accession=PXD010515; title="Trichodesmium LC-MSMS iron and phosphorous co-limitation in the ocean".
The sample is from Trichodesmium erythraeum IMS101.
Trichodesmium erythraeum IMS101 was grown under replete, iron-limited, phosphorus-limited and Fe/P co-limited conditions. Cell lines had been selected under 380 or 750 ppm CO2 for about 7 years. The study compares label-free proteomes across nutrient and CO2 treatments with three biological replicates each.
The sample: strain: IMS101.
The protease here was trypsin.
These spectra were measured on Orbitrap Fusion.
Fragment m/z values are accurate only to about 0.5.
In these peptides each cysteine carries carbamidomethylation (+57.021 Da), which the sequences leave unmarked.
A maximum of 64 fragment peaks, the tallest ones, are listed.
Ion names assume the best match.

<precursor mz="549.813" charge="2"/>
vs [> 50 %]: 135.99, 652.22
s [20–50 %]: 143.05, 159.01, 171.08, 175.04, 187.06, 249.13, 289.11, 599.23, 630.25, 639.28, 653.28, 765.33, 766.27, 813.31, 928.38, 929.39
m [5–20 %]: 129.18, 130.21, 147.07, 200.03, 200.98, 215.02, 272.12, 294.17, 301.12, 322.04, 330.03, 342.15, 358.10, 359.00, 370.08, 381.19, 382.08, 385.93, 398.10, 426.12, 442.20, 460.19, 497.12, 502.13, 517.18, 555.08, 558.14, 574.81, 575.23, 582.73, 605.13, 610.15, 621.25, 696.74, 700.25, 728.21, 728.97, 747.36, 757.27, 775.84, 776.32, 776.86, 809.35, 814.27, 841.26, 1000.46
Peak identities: {"147.07": "y1 +K", "294.17": "y2 +F", "381.19": "y3 +S", "652.22": "y6 +TGL", "765.33": "y7 +L", "928.38": "y8 +Y", "171.08": "b2 +VA", "605.13": "b6", "747.36": "y7-H2O", "700.25": "b7-H2O", "143.05": "a2", "135.99": "imm. Y"}
Candidate peptides: {"VAYLTGLSFK": 0.99}
Molecular formula: C53H83N11O14
Theoretical neutral mass: 1097.6121 Da
Backbone bonds with an ion: 7 of 9
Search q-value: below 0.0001
Source protein: Basic membrane lipoprotein (Tery_3674, Q10YD9)
Neutral mass: 1097.611 Da